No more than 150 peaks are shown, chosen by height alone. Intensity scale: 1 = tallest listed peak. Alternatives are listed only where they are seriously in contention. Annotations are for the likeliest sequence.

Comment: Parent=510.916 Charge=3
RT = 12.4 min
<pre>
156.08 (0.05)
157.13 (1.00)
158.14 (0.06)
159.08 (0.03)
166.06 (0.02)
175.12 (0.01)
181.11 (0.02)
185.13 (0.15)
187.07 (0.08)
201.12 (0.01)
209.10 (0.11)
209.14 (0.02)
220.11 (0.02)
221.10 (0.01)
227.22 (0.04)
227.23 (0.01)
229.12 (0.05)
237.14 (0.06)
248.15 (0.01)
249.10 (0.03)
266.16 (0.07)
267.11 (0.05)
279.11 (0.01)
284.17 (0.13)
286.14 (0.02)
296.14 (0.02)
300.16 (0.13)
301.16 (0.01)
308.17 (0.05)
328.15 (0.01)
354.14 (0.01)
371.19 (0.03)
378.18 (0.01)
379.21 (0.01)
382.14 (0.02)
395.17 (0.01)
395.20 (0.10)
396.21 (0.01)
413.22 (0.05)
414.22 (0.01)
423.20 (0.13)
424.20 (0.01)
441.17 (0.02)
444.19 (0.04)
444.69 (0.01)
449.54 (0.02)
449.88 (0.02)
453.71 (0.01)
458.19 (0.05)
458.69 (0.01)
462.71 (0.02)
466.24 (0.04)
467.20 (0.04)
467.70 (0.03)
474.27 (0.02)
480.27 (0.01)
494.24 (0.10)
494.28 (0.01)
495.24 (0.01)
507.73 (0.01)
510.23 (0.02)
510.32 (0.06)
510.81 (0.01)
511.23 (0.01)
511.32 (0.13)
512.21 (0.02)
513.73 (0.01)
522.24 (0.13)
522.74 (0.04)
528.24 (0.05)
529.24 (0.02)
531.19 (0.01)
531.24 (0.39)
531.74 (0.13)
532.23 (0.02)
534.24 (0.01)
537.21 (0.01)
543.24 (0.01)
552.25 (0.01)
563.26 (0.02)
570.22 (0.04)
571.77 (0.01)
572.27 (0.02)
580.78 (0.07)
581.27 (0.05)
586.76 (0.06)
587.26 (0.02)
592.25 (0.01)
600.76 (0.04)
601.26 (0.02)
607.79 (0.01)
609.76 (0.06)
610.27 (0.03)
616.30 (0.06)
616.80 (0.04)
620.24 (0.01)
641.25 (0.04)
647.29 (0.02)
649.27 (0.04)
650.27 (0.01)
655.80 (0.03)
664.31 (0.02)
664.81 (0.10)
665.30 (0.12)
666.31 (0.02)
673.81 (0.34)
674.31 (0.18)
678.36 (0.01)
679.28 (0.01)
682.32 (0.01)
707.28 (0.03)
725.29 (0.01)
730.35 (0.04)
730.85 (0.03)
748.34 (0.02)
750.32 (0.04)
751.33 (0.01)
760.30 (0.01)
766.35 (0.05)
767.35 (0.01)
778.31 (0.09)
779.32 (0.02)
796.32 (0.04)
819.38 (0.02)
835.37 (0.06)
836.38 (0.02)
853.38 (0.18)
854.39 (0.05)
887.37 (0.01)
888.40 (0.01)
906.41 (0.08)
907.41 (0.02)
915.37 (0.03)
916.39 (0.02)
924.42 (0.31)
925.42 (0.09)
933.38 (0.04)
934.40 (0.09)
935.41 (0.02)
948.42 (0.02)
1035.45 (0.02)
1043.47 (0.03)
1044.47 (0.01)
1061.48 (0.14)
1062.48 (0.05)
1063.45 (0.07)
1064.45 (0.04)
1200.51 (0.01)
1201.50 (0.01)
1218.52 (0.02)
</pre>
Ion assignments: 157.13 a2, 158.14 a2 isotope, 159.08 internal-AS, 181.11 internal-HA-CO, 185.13 b2, 187.07 internal-DA, 201.12 internal-ID-CO, 209.10 internal-HA, 209.14 internal-VH-CO, 229.12 internal-ID, 237.14 internal-VH, 249.10 internal-EH-H2O, 266.16 y2-H2O, 267.11 internal-EH, 284.17 y2, 286.14 internal-DAV, 296.14 internal-HAS, 300.16 b3, 301.16 b3 isotope, 308.17 internal-AVH, 354.14 internal-THD, 371.19 b4, 379.21 internal-AVHA, 382.14 internal-HDE, 395.20 y3-H2O, 396.21 y3-H2O isotope, 413.22 y3, 414.22 y3 isotope, 423.20 internal-DAVH, 424.20 internal-DAVH isotope, 441.17 internal-STHD, 449.54 y12^3+, 449.88 y12^3+ isotope, 453.71 y8-H2O^2+, 462.71 y8^2+, 510.23 y4-H2O, 511.23 y4-H2O isotope, 522.24 y9-H2O^2+, 522.74 y9-H2O^2+ isotope, 528.24 y4, 529.24 y4 isotope, 531.24 y9^2+, 531.74 y9^2+ isotope, 571.77 y10-H2O^2+, 572.27 y10-H2O^2+ isotope, 580.78 y10^2+, 581.27 y10^2+ isotope, 616.30 y11^2+, 616.80 y11^2+ isotope, 647.29 y5-H2O, 664.81 y12-H2O^2+, 665.30 y5, 666.31 y5 isotope, 673.81 y12^2+, 674.31 y12^2+ isotope, 678.36 b7, 730.35 y13^2+, 730.85 y13^2+ isotope, 748.34 y6-H2O, 766.35 y6, 767.35 y6 isotope, 835.37 y7-H2O, 836.38 y7-H2O isotope, 853.38 y7, 854.39 y7 isotope, 906.41 y8-H2O, 907.41 y8-H2O isotope, 924.42 y8, 925.42 y8 isotope, 1043.47 y9-H2O, 1044.47 y9-H2O isotope, 1061.48 y9, 1062.48 y9 isotope
Possible peptides:
1) AIDAVHASTHDEHK | very strong
Modified residues: none
Share of listed intensity explained: 73%
Bond coverage: 12 of 13
From protein: PAT1 homolog 2 (patl2, E7FAC4)
Protein positions: 450-463
Observed mass: 1529.726 Da
Order not shown by the fragments: H13-K14

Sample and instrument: Organism of origin: Danio rerio. The peptides come from proteins digested with trypsin. Which fragmentation method? HCD.